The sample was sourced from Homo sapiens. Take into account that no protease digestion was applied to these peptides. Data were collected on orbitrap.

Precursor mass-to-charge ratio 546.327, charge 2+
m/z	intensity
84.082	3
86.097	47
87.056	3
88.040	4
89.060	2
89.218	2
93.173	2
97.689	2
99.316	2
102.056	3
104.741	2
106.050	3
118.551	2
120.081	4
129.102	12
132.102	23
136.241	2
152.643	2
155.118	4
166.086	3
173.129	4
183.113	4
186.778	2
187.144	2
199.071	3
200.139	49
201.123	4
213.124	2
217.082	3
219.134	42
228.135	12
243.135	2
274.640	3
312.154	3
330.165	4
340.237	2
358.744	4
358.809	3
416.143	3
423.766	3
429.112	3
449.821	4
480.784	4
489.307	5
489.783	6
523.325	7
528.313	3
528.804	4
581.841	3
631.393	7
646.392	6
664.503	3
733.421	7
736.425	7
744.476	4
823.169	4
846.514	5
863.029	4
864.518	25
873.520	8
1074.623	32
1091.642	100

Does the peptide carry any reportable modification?
None to report.

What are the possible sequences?
NLKKFIESL
Estimated confidence: 99%

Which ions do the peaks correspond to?
132.102,y1
219.134,y2
736.425,y6
864.518,y7
489.307,y8^2
228.135,b2
631.393,b5
744.476,b6
873.520,b7
480.784,b8^2
201.123,y2-18
330.165,y3-18
846.514,y7-18
87.056,a1
200.139,a2
1091.642,precursor
199.071,internal ES-18
217.082,internal ES
243.135,internal IE
84.082,K-17 immonium
86.097,L/I immonium
102.056,E immonium
120.081,F immonium